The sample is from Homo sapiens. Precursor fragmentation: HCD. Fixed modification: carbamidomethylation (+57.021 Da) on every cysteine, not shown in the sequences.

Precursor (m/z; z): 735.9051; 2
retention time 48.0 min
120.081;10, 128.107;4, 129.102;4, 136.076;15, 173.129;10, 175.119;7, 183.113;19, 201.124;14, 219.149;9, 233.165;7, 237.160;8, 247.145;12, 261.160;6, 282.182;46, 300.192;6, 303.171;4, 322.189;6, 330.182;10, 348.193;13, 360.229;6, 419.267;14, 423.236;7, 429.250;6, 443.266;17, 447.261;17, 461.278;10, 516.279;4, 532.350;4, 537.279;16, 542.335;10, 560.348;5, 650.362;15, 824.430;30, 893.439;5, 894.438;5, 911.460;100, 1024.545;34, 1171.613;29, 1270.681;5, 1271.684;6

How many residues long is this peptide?
13 residues long.

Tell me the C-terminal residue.
Arginine (R)

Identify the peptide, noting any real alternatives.
VTVFISSSLNTFR (confidence 0.99)

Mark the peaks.
y8+ at 911.460 | b3-H2O+ at 282.182 | y9+ at 1024.545 | y7+ at 824.430 | y10+ at 1171.613 | b2-H2O+ at 183.113 | b4+ at 447.261 | y4+ at 537.279 | y5+ at 650.362 | a4+ at 419.267 | b2+ at 201.124 | internal TVF at 348.193 | internal VF at 247.145 | internal TVF-H2O at 330.182 | b5-H2O+ at 542.335 | a2+ at 173.129 | imm. F at 120.081 | internal TVFI at 461.278 | internal VF-CO at 219.149 | internal FI-CO at 233.165 | y1+ at 175.119 | y3+ at 423.236 | b4-H2O+ at 429.250 | y2+ at 322.189 | b3+ at 300.192 | internal VFI at 360.229 | internal FI at 261.160 | y11+ iso1 at 1271.684 | y11+ at 1270.681 | y8-NH3+ at 894.438 | b5+ at 560.348 | a5+ at 532.350